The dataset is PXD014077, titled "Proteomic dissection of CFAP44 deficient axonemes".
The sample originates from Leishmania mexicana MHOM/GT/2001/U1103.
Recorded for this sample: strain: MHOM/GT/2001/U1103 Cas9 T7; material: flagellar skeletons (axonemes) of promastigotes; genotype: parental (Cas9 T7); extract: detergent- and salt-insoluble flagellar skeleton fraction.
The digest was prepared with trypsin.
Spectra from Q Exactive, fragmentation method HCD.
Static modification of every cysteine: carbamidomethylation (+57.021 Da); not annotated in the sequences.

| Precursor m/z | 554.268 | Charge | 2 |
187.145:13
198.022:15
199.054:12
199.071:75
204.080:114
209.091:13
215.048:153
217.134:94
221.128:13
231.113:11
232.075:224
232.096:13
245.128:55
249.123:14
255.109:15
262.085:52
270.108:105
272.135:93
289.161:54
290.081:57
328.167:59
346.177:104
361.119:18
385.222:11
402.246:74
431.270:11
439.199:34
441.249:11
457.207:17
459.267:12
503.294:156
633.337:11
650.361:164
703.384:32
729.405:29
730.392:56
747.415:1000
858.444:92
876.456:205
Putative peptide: ACEPFTINR
Reliability: 99%
Not ruled out: none found
Mods: only the fixed ones
Chemical formula: C47H74N14O15S
Calculated monoisotopic mass: 1106.5179 Da
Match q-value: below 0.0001
From protein: BILBO1 N-terminal domain-containing protein (LMXM_28_1250, E9AZU4)
Residues: 58-66
Observed mass: 1106.521 Da
Order not shown by the fragments: A1-C2, N8-R9
Peak labels: 204.080 a2+ | 217.134 internal PF-CO | 221.128 internal FT-CO | 231.113 internal FT-H2O | 232.075 b2+ | 245.128 internal PF | 249.123 internal FT | 262.085 internal CE-CO | 272.135 y2-NH3+ | 289.161 y2+ | 290.081 internal CE | 328.167 internal PFT-H2O | 346.177 internal PFT | 361.119 b3+ | 385.222 y3-NH3+ | 402.246 y3+ | 503.294 y4+ | 633.337 y5-NH3+ | 650.361 y5+ | 729.405 y6-H2O+ | 730.392 y6-NH3+ | 747.415 y6+ | 858.444 y7-H2O+ | 876.456 y7+